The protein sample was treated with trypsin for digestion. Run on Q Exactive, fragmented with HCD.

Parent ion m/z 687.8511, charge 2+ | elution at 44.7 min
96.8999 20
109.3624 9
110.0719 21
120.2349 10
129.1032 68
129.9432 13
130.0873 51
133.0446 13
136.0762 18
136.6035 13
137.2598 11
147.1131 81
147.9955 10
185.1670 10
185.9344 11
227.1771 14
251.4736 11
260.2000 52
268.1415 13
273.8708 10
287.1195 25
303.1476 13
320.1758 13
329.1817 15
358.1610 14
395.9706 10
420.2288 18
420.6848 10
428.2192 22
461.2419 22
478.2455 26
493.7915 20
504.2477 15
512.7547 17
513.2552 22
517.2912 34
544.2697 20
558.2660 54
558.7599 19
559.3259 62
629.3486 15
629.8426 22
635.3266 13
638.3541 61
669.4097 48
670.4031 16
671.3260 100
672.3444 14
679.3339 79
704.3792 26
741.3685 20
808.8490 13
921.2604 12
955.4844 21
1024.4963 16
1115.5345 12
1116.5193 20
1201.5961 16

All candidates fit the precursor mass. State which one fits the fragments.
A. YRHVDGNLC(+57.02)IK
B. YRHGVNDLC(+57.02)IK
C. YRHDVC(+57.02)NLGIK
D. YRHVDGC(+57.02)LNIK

Answer A: YRHVDGNLC(+57.02)IK.

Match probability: 98%
Fragment matches:
ion	m/z
imm H	110.07
y1-H2O+	129.10
y1-NH3+	130.09
imm C(cam)	133.04
imm Y	136.08
y1+	147.11
y2+	260.20
b2-NH3+	303.15
b2+	320.18
y3+	420.23
b8++	478.25
b9++	558.27
b5+	671.33
prec-NH3++	679.33
y6+	704.38
b8+	955.48
b9+	1115.53